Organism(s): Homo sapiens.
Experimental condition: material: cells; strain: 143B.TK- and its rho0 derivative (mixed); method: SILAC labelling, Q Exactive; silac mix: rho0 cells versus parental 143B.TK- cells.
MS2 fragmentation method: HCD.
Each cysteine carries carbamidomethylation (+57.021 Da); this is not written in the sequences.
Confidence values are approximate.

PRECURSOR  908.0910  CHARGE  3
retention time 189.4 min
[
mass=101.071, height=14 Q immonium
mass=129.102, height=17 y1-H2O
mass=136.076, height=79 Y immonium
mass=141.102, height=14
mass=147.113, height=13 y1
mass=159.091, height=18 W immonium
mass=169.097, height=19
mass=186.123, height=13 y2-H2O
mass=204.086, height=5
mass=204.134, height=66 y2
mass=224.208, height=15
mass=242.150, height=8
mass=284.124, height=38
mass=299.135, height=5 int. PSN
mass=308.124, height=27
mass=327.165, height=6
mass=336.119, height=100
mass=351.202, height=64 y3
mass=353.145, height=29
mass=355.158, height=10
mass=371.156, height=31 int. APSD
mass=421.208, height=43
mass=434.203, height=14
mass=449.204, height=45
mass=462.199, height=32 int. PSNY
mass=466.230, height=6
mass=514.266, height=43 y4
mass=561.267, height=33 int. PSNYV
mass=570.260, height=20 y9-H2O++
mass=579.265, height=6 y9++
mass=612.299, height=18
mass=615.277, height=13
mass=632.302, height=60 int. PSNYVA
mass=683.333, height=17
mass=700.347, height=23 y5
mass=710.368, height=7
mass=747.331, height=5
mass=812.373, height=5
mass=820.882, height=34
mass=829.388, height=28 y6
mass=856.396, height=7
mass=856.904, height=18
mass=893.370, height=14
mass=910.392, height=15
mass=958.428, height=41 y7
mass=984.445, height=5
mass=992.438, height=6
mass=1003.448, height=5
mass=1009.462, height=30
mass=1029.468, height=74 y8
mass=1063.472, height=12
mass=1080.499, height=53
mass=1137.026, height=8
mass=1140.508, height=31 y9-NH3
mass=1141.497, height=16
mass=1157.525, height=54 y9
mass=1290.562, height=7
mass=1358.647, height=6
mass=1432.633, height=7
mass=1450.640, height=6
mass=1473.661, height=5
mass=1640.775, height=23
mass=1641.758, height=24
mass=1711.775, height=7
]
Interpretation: TGYIPSNYVAPSDSIQAEEWYFGK
Assignment confidence: 90%
Also possible: none in contention
Mods: none
Elemental formula: C126H176N28O40
Bonds covered: 9 of 23
Precursor neutral mass: 2721.251 Da